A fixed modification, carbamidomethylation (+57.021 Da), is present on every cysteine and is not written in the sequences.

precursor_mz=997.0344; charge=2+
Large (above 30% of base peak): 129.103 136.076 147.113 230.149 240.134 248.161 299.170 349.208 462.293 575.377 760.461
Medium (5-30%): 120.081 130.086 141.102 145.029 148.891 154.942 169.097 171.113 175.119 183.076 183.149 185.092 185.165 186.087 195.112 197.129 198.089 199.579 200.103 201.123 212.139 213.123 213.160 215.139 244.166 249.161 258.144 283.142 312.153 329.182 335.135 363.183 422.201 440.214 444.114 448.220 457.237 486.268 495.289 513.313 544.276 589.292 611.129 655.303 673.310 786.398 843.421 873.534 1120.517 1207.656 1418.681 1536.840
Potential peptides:
1. KEAQSELGNYIGQLLTTK | 99%
Modifications: none
Elemental formula: C87H145N23O30
Calculated mass: 1992.0528 Da
Precursor error: +0.7 ppm
From protein: Plasmid-related membrane protein (PMI2454, B4EWS1)
Position in protein: 518-535
Taxon: Proteus mirabilis
Observed mass: 1992.054 Da
Stretches of unproven order: K1-E2, N9-Y10, G12-Q13
Explained peaks: {"129.103": "y1-H2O+", "349.208": "y3+", "462.293": "y4+", "248.161": "y2+", "760.461": "y7+", "147.113": "y1+", "240.134": "b2-H2O+", "299.170": "internal-IGQ", "136.076": "Imm-Y", "575.377": "y5+", "230.149": "a2+", "1207.656": "y11+", "186.087": "internal-GQ", "130.086": "y1-NH3+", "1120.517": "b10+", "329.182": "b3+", "673.310": "b6+", "873.534": "y8+", "440.214": "b4-NH3+", "655.303": "b6-H2O+", "171.113": "internal-LG", "786.398": "b7+", "1536.840": "y14+", "197.129": "internal-LT-H2O", "258.144": "b2+", "1418.681": "b13+", "843.421": "b8+", "200.103": "internal-AQ", "544.276": "b5+", "335.135": "internal-GNY", "312.153": "b3-NH3+", "448.220": "internal-LGNY", "215.139": "internal-LT", "457.237": "b4+"}

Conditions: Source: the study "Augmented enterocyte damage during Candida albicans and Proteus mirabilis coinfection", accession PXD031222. The study's record names Candida albicans and Proteus mirabilis HI4320. Sample conditions: strain: HI4320; medium: KBM cell culture medium; treatment: none (unconditioned medium); time: 5 h. The peptides come from proteins digested with trypsin. For these measurements the instrument was Q Exactive HF.